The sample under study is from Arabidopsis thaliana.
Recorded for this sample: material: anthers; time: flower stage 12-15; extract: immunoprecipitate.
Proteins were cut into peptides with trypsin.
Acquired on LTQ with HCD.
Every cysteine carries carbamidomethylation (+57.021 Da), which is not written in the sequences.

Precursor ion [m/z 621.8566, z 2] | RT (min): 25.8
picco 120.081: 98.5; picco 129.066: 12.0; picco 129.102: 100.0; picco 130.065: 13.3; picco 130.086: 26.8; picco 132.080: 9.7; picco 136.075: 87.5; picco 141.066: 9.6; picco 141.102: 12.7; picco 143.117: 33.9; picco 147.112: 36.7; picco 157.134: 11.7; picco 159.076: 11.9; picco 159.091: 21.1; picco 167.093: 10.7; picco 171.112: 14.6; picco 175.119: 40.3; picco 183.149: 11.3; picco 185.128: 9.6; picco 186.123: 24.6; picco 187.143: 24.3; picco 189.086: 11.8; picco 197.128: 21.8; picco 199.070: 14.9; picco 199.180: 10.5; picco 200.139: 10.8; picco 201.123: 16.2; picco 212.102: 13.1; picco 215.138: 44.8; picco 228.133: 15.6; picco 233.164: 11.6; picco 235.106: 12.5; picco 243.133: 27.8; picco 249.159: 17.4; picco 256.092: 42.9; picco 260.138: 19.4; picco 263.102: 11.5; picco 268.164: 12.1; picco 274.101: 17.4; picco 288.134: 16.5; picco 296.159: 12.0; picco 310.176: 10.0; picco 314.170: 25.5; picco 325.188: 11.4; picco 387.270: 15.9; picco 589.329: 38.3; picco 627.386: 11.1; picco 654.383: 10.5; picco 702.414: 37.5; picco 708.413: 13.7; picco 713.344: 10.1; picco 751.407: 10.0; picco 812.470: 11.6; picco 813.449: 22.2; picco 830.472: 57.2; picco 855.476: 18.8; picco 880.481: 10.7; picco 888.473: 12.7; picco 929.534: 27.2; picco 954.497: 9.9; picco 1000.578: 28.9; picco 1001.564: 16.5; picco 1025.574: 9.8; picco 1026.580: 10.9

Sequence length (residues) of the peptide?
Residue count: 11.

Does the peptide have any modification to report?
No modification to report.

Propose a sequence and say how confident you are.
ELAVQISDVLR, 99%

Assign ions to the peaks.
y(1): 175.119
y(3): 387.270
y(5): 589.329
y(6): 702.414
y(7): 830.472
y(8): 929.534
y(9): 1000.578
b(2): 243.133
b(3): 314.170
b(6): 654.383
y(7)-H2O: 812.470
y(7)-NH3: 813.449
b(3)-H2O: 296.159
a(2): 215.138

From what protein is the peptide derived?
DEAD-box ATP-dependent RNA helicase 5 (RH5, Q9C551), residues 202 to 212 (other genes whose proteins hold it: 2).

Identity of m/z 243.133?
The signal at m/z 243.133 corresponds to b(2), namely the first 2 residues (EL), charge 1+.

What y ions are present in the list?
y1, y3, y5, y6, y7, y8 and y9.

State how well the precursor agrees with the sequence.
The deviation from the calculated m/z of 621.8563 is +0.6 ppm.